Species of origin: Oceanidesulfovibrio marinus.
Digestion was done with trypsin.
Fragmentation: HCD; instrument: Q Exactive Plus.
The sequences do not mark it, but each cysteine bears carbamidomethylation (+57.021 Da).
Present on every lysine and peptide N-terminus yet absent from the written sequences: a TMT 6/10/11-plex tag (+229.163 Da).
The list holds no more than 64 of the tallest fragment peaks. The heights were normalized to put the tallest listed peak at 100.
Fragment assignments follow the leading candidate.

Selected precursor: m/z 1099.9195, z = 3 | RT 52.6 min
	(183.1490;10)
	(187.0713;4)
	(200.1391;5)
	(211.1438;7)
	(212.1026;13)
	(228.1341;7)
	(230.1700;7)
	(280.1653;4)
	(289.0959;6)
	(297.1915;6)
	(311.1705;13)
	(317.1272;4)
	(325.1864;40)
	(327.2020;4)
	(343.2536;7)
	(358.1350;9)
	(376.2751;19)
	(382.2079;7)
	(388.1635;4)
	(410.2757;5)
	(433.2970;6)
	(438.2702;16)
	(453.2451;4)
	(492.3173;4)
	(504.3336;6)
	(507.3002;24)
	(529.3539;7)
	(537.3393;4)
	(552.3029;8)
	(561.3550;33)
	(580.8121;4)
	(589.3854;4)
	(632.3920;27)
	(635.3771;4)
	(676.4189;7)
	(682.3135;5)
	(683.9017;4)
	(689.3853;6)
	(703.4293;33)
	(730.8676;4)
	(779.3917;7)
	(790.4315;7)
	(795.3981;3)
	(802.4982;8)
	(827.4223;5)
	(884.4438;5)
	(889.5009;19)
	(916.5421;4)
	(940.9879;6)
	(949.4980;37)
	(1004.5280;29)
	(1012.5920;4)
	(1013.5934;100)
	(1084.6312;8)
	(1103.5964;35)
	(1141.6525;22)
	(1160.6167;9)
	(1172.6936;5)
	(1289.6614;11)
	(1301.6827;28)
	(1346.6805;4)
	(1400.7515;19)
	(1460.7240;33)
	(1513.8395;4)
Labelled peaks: 376.2751 -> y1 +K, 504.3336 -> y2 +Q, 561.3550 -> y3 +G, 632.3920 -> y4 +A, 703.4293 -> y5 +A, 802.4982 -> y6 +V, 916.5421 -> y7 +N, 1013.5934 -> y8 +P, 507.3002 -> y8++, 1084.6312 -> y9 +A, 1141.6525 -> y10 +G, 1301.6827 -> y11 +C, 1400.7515 -> y12 +V, 1513.8395 -> y13 +I, 343.2536 -> b1 +L, 529.3539 -> b3 +SV, 689.3853 -> b4 +C, 790.4315 -> b5 +T, 889.5009 -> b6 +V, 1004.5280 -> b7 +D, 1103.5964 -> b8 +V, 1160.6167 -> b9 +G, 1289.6614 -> b10 +E, 1346.6805 -> b11 +G, 1460.7240 -> b12 +N, 183.1490 -> internal PL-CO, 187.0713 -> internal GE, 200.1391 -> internal LN-CO, 211.1438 -> internal PL, 212.1026 -> internal NP, 228.1341 -> internal LN, 289.0959 -> internal CGA, 311.1705 -> internal PNV, 317.1272 -> internal VCG, 325.1864 -> internal NPL, 327.2020 -> internal NIV, 358.1350 -> internal GEGN, 382.2079 -> internal GNPL, 388.1635 -> internal VCGA, 438.2702 -> internal PLNI, 453.2451 -> internal PNVAA, 537.3393 -> internal PLNIV, 230.1700 -> tag ion
Top hit: LSVCTVDVGEGNPLNIVCGAPNVAAGQK, 99%
PTMs: only the fixed ones
Molecular formula: C135[13C]8H239N37[15N]2O45S2
Precursor mass error: +3.1 ppm
Cleavages seen: 24 of 27
Protein: Phenylalanine--tRNA ligase beta subunit (pheT, A0ABX6NKZ4)
Precursor neutral mass: 3296.737 Da
Order not fixed by the main ion series: S2-V3, P13-N15